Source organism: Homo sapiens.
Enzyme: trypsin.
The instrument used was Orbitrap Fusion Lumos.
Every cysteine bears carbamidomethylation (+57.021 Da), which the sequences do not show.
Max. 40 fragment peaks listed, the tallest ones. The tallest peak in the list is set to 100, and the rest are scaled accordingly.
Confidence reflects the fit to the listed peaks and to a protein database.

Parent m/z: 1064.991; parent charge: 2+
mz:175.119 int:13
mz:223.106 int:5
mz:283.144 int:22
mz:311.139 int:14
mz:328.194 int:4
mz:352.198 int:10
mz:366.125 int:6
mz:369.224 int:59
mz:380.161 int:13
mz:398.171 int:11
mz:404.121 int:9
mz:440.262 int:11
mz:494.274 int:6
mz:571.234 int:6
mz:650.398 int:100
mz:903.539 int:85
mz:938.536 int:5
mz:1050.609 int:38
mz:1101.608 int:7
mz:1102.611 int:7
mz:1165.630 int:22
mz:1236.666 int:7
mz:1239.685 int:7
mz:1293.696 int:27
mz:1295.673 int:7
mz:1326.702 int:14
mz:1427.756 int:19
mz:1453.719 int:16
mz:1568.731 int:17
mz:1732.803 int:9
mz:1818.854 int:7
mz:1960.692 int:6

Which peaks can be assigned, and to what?
y1 (175.119), y3 (369.224), y4 (440.262), y6 (650.398), y9 (903.539), y10 (1050.609), y11 (1165.630), y12 (1236.666), y13 (1293.696), y14 (1453.719), y17 (1818.854), b2 (311.139), b3 (398.171), y3-NH3 (352.198), b3-H2O (380.161), a2 (283.144), internal DCGA (404.121)

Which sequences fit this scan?
- YFSYDCGADFPGVPLAPPR (confidence 99%)